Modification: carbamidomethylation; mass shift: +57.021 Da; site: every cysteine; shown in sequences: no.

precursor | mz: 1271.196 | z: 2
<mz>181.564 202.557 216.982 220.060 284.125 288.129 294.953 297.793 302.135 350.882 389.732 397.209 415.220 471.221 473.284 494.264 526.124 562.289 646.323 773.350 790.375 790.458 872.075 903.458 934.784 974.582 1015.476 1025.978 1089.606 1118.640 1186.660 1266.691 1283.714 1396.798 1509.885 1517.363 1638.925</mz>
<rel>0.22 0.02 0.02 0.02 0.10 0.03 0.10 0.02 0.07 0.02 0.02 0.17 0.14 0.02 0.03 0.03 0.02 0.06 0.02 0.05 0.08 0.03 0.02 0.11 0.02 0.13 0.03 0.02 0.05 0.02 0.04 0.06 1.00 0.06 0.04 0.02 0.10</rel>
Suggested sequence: (+42.01)-SATLFNNIELLPPDALFGIK(+42.01)QR, confident
PTMs: acetylation on the N-terminus and acetylation on K20; Monoisotopic mass: 2540.3639 Da; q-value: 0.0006; Protein: Aspartate aminotransferase, cytoplasmic (AAT2, P23542)
What each peak is: b3-18 = 284.125, b3 = 302.135, b4-18 = 397.209, b4 = 415.220, int(NNIE) = 471.221, y3 = 473.284, int(PPDAL) = 494.264, b5 = 562.289, b7-17 = 773.350, b7 = 790.375, y6 = 790.458, b8 = 903.458, y8 = 974.582, b9-17 = 1015.476, y9 = 1089.606, y10 = 1186.660, y11-17 = 1266.691, y11 = 1283.714, y12 = 1396.798, y13 = 1509.885, y14 = 1638.925

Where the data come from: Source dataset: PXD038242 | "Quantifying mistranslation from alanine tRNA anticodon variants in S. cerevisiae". The material is from Saccharomyces cerevisiae. Conditions of this sample: material: cells; medium: medium lacking leucine and uracil. The proteins underwent trypsin digestion. The measurements used Orbitrap Eclipse as the mass spectrometer and HCD for fragmentation.